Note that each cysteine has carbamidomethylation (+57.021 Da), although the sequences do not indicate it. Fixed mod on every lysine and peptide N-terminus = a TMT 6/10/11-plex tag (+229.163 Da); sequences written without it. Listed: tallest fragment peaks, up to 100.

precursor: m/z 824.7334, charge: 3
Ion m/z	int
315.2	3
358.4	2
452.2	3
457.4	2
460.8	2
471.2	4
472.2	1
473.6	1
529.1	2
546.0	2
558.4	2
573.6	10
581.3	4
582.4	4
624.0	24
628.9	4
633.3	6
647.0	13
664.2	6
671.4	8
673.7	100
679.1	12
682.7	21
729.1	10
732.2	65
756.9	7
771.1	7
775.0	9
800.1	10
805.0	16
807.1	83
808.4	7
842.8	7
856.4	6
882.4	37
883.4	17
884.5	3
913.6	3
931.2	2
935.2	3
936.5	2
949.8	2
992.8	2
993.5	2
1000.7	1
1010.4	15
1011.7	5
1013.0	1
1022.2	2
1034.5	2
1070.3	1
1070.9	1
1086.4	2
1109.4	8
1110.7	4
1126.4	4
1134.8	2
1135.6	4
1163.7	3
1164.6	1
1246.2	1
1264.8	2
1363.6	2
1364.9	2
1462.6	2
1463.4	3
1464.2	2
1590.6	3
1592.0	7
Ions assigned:
* 315.2 = y3-H2O
* 471.2 = b2
* 472.2 = b2 13C
* 558.4 = b3
* 624.0 = b10-H2O^2
* 671.4 = b4
* 673.7 = b11-H2O^2
* 682.7 = b11^2
* 732.2 = b12^2
* 856.4 = b6
* 882.4 = y8
* 883.4 = y8 13C
* 913.6 = b7
* 1010.4 = y9
* 1109.4 = y10
* 1163.7 = b9
* 1164.6 = b9 13C
* 1264.8 = b10
* 1363.6 = b11
Likeliest peptide: QLSLGQGSYTVVQPGDS(+79.97)LEQG (90%)
Bonds covered: 10 of 20
Protein match: FERM domain-containing protein 8 (FRMD8, Q9BZ67)
Protein positions: 444-464
Taxon: Homo sapiens

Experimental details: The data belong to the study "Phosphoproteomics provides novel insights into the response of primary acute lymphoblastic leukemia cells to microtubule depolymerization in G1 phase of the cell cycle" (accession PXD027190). Species sampled: Homo sapiens. The study asks which protein expression and phosphorylation changes follow microtubule depolymerization by vincristine in G1-phase primary acute lymphoblastic leukemia cells. Elutriated G1 cells were treated with vehicle or vincristine for 12 h, with or without palbociclib pretreatment to block death induction, in biological triplicate and measured by TMT-multiplexed phosphoproteomics and total proteomics. Sample conditions: strain: ALL-5 primary acute lymphoblastic leukemia cells; material: cells (G1 phase, elutriated); health: acute lymphoblastic leukemia; medium: Iscove's Modified Dulbecco's Medium with supplements; extract: phosphopeptide enriched (TiO2 and Fe-NTA). The proteins were cleaved with trypsin. Instrument = Orbitrap Fusion Lumos. Fragment tolerance: 0.5 m/z.